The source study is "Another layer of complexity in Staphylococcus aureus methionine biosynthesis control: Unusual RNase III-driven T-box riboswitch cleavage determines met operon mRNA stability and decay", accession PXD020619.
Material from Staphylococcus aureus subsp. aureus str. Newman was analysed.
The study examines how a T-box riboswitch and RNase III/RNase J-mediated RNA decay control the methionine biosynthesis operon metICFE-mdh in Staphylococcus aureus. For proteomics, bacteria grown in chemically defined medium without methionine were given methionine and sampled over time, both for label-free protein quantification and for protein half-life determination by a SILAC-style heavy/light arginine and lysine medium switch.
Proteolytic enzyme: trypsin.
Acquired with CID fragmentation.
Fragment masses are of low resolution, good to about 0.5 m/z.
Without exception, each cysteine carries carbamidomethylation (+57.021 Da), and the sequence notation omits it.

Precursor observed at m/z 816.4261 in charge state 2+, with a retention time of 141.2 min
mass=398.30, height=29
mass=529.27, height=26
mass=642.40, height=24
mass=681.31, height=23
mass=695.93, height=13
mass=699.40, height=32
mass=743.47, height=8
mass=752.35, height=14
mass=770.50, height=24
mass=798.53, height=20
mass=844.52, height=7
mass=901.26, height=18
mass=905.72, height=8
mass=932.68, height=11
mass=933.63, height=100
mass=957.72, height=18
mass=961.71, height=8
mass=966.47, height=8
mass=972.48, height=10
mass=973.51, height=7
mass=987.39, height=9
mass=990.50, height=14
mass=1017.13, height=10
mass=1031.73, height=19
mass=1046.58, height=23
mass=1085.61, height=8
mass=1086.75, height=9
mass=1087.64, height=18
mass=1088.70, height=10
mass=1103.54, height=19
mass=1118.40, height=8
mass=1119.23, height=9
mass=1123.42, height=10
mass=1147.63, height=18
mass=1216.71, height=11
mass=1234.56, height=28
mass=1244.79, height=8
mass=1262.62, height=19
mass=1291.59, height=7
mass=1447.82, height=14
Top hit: GALQDTIYQLMGGVR[+10.0083]
Chance of being right: 99%
Modified residues: a heavy SILAC label on R15
Molecular formula: C64[13C]6H116N16[15N]4O22S
Theoretical neutral mass: 1630.8376 Da
Error: +0.0 ppm
Intensity explained: 70%
Cleavages seen: 11 of 14
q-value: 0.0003
Source protein: Inosine-5'-monophosphate dehydrogenase (guaB, P65169)
Location: 427-441
Organism: Staphylococcus aureus
Observed mass: 1630.838 Da
Order taken from the database: G1-L3, G13-V14
Labelled peaks:
mass=398.30, height=29 <y4>
mass=529.27, height=26 <y5>
mass=642.40, height=24 <y6>
mass=681.31, height=23 <b7-H2O>
mass=695.93, height=13 <y12 2+>
mass=699.40, height=32 <b7>
mass=743.47, height=8 <y13-H2O 2+>
mass=752.35, height=14 <y13 2+ or y7-H2O>
mass=770.50, height=24 <y7>
mass=798.53, height=20 <unassigned>
mass=844.52, height=7 <b8-H2O>
mass=901.26, height=18 <unassigned>
mass=905.72, height=8 <unassigned>
mass=932.68, height=11 <unassigned>
mass=933.63, height=100 <y8>
mass=957.72, height=18 <unassigned>
mass=961.71, height=8 <unassigned>
mass=966.47, height=8 <unassigned>
mass=972.48, height=10 <b9-H2O>
mass=973.51, height=7 <unassigned>
mass=987.39, height=9 <unassigned>
mass=990.50, height=14 <b9>
mass=1017.13, height=10 <unassigned>
mass=1031.73, height=19 <unassigned>
mass=1046.58, height=23 <y9>
mass=1085.61, height=8 <b10-H2O>
mass=1086.75, height=9 <unassigned>
mass=1087.64, height=18 <unassigned>
mass=1088.70, height=10 <unassigned>
mass=1103.54, height=19 <b10>
mass=1118.40, height=8 <unassigned>
mass=1119.23, height=9 <unassigned>
mass=1123.42, height=10 <unassigned>
mass=1147.63, height=18 <y10>
mass=1216.71, height=11 <b11-H2O>
mass=1234.56, height=28 <b11>
mass=1244.79, height=8 <unassigned>
mass=1262.62, height=19 <y11>
mass=1291.59, height=7 <b12>
mass=1447.82, height=14 <b14>